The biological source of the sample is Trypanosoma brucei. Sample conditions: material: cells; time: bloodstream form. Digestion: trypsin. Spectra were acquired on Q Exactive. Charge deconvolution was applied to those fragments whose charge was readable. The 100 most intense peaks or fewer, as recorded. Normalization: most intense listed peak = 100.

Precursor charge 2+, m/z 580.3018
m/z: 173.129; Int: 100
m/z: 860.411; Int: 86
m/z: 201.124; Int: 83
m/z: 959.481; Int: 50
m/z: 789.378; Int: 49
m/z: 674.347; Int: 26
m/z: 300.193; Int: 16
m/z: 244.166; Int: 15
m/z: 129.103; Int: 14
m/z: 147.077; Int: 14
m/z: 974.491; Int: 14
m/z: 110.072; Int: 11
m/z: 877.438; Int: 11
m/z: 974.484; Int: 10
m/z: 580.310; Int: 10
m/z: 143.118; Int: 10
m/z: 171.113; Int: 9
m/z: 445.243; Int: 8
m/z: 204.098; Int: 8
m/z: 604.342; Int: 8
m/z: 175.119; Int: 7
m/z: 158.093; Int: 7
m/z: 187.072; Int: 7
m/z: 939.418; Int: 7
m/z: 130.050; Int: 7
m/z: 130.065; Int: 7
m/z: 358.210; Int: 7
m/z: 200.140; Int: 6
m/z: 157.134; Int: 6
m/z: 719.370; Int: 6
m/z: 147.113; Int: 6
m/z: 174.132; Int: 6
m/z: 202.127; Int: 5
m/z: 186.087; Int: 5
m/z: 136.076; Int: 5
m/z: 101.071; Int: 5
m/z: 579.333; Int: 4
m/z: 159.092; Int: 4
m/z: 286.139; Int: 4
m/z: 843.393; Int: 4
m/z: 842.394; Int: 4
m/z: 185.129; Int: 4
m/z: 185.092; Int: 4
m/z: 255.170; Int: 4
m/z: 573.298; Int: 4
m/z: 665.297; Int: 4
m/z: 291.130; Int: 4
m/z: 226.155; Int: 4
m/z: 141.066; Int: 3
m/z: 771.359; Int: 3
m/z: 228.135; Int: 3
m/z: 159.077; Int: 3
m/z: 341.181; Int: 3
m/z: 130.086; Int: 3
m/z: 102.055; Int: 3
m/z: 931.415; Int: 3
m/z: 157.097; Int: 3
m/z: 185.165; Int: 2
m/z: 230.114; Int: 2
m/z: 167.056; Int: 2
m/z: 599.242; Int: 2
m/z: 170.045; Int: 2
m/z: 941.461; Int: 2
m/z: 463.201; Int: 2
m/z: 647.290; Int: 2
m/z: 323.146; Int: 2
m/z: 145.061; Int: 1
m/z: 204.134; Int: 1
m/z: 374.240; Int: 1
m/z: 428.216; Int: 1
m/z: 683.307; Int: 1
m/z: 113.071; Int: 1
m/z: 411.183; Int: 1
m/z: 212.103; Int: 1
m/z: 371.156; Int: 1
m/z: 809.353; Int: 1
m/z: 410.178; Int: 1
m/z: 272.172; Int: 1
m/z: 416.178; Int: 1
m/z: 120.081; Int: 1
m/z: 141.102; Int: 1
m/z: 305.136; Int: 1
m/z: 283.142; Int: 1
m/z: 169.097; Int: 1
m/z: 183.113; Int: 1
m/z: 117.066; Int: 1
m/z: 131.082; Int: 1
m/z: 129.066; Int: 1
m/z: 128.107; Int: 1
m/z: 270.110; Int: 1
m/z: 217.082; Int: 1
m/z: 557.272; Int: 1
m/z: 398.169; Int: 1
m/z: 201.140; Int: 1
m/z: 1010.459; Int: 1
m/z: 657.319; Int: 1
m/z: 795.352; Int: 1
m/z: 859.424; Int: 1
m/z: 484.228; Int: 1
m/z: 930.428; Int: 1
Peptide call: SLVADTQSNPK - firm, 99%
Intensity explained: 70% | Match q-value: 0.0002 | Protein match: SET domain-containing protein (Tb09.211.1620, Q38DZ4) | Taxon: Trypanosoma brucei | Order taken from the database: S1-L2
Assignments:
immonium Q: 101.071
y1-H2O: 129.103
y1-NH3: 130.086
int. VA-CO: 143.118
y1: 147.113
int. AD-CO: 159.077
int. VA: 171.113
a2: 173.129
a2 isotope: 174.132
b2-H2O: 183.113
int. AD: 187.072
b2: 201.124
b2 isotope: 202.127
int. NP: 212.103
int. DT: 217.082
y2-H2O: 226.155
int. TQ: 230.114
y2: 244.166
int. VAD: 286.139
b3: 300.193
y3-NH3: 341.181
y3: 358.210
int. ADTQ: 416.178
y4-NH3: 428.216
y4: 445.243
y5: 573.298
y6-NH3: 657.319
y6: 674.347
y7-H2O: 771.359
y7: 789.378
y8-H2O: 842.394
y8-NH3: 843.393
y8: 860.411
y9: 959.481